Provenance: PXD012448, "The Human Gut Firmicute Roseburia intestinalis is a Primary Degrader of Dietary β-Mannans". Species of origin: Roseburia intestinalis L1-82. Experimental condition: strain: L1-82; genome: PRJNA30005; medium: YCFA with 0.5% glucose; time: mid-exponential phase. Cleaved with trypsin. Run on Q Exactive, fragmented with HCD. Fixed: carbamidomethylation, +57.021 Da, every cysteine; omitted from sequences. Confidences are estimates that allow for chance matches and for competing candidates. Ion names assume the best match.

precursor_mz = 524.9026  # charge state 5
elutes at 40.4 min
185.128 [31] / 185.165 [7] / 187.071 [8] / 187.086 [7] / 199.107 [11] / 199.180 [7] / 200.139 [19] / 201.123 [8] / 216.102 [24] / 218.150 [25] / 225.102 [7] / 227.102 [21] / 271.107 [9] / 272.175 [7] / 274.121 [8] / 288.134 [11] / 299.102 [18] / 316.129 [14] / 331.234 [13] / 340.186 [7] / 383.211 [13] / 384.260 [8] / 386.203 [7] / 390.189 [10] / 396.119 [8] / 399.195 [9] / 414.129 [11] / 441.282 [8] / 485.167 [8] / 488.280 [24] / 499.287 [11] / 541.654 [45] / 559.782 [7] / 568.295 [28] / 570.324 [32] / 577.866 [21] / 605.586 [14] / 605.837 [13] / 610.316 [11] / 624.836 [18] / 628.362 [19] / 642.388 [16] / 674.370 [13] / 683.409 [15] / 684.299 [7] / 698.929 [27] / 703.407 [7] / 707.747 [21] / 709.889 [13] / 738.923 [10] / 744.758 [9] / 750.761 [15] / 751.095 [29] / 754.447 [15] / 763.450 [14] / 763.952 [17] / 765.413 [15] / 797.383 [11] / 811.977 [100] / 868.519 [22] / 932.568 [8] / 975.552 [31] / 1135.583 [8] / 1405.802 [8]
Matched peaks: 218.15 is y2 | 331.23 is y3 | 577.87 is y10^2 | 642.39 is y11^2 | 698.93 is y12^2 | 763.45 is y13^2 | 811.98 is y14^2 | 541.65 is y14^3 | 868.52 is y15^2 | 932.57 is y16^2 | 707.75 is y19^3 | 750.76 is y20^3 | 185.13 is b2 | 200.14 is y2-18 | 201.12 is y2-17 | 754.45 is y13-18^2 | 340.19 is int. LPE | 384.26 is int. AAKL | 386.20 is int. DAAK | 751.10 is y20^3+i | 763.95 is y13^2+i
Rank 1: ALWEDAAKLPEIEIRKPESILAK
Probability correct: 99%
PTMs: none | Molecular formula: C120H198N30O35 | Explained intensity: 46% | Bond coverage: 12 of 22 | From protein: Type III pantothenate kinase (coaX, C7G5P8) | Taxon: Roseburia intestinalis | Stretches of unproven order: A1-L2, D5-A7, I14-I20, A22-K23